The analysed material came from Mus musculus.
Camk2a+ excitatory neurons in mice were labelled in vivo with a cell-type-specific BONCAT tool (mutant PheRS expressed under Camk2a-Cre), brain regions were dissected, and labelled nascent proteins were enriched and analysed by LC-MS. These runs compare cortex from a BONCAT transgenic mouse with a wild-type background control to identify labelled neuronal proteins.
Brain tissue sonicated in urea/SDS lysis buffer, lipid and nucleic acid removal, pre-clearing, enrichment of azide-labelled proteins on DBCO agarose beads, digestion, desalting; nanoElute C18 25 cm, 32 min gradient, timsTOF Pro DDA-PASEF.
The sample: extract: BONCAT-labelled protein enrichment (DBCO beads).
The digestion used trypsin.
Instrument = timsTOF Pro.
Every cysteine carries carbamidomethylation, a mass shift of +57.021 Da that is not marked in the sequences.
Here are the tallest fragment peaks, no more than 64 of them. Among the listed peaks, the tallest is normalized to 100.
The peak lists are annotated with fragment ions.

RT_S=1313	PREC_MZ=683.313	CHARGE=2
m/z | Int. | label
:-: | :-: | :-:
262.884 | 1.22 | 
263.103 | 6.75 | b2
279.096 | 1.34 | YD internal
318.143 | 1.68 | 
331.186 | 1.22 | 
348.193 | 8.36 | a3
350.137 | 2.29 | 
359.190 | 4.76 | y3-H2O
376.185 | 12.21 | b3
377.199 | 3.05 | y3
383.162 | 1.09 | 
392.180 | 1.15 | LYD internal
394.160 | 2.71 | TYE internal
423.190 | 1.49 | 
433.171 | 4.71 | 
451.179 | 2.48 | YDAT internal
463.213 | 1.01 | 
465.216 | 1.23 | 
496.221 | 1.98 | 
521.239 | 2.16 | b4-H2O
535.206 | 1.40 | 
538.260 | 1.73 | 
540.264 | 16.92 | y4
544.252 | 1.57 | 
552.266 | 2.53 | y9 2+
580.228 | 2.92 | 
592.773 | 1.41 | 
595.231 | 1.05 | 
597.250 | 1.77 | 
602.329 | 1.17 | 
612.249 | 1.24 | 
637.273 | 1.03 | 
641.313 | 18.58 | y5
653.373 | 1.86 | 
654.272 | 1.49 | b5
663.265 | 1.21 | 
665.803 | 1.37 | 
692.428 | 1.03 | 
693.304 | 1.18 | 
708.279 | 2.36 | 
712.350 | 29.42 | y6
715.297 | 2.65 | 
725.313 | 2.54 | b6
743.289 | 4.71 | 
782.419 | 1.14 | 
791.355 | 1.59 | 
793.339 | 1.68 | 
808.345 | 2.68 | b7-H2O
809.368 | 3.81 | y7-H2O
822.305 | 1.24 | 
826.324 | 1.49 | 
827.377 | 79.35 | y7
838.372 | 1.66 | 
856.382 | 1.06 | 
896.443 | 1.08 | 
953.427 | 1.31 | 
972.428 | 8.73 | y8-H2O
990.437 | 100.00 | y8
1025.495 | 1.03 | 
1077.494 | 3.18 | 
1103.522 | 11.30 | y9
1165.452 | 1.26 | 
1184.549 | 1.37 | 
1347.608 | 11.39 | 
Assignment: [Formyl]-YALYDATYETK
Confidence: leaning
Neutral mass: 1364.611 Da